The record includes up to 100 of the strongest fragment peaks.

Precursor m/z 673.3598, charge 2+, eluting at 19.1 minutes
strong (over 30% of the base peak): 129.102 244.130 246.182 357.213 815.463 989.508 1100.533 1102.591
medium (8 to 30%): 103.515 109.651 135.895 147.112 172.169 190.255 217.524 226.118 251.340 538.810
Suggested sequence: DKIC[+71.0371]GIGGGLDVK - 40%; or something else - 60%
Measured neutral mass: 1344.705 Da
Fragment ions: {"y1-H2O": 129.102, "y1": 147.112, "b2-H2O": 226.118, "b2": 244.130, "y2": 246.182, "b3": 357.213, "y9": 815.463, "y10": 989.508, "b11": 1100.533, "y11": 1102.591}

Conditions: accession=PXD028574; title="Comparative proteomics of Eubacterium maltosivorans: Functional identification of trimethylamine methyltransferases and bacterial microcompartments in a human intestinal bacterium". Source species: Eubacterium maltosivorans. The sample: material: cells; medium: basal medium with 2.5 g/L peptone and 2.5 g/L yeast extract; treatment: carnitine; dose: 20 mM; time: late exponential phase. The peptides come from proteins digested with trypsin. Note that the data were acquired on Orbitrap Exploris 480 with HCD fragmentation.